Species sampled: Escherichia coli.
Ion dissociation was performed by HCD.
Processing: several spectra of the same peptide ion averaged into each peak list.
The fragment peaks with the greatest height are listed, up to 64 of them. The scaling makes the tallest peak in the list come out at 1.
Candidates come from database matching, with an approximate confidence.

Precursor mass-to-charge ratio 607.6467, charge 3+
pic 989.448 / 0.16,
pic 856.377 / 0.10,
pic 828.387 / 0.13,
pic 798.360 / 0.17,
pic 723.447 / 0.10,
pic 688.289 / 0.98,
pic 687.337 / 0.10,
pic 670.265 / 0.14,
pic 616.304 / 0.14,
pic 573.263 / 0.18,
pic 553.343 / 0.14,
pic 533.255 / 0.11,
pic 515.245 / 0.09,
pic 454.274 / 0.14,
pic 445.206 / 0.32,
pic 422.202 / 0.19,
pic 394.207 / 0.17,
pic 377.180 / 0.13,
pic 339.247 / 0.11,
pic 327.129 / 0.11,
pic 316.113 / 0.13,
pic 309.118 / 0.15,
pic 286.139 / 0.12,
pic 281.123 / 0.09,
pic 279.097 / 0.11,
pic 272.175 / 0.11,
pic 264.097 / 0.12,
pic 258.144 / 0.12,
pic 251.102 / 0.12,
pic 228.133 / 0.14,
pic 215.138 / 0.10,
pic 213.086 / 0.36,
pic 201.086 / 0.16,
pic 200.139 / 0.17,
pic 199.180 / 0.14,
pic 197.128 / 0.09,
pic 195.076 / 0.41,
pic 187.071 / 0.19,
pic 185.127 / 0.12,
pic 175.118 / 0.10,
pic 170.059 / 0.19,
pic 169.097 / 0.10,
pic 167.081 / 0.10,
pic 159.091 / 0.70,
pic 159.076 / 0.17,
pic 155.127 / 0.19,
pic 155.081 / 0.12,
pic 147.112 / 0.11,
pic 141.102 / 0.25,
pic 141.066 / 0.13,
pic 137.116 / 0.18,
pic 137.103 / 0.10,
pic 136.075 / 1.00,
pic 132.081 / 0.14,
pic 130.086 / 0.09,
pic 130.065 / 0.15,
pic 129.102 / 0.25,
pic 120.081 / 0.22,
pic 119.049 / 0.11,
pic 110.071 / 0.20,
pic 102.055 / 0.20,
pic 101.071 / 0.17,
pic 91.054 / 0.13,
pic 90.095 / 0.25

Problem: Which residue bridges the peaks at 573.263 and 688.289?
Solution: A residue mass of 115.027, that of aspartate (D), matches the observed gap of 115.026.

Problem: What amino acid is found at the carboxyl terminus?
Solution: Lysine, K.

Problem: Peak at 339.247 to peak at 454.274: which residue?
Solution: gap=115.027; residue=aspartate (D); residue mass=115.027

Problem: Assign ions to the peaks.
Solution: 155.127 (y1), 339.247 (y3), 454.274 (y4), 553.343 (y5), 723.447 (y7), 445.206 (b3), 573.263 (b4), 688.289 (b5), 856.377 (b7), 137.116 (y1-H2O), 828.387 (a7), 286.139 (int. VDA), 101.071 (imm. Q), 136.075 (imm. Y)

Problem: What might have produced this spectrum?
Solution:
1. R(+10.01)YDQDPANQGIVDALK(+8.01), secure

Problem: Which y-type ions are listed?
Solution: y1, y3, y4, y5 and y7.

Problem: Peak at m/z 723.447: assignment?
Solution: Ion: y7. m/z: 723.447. Corresponds to the last 7 residues (GIVDALK), charge 1+.

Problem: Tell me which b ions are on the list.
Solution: b3, b4, b5 and b7.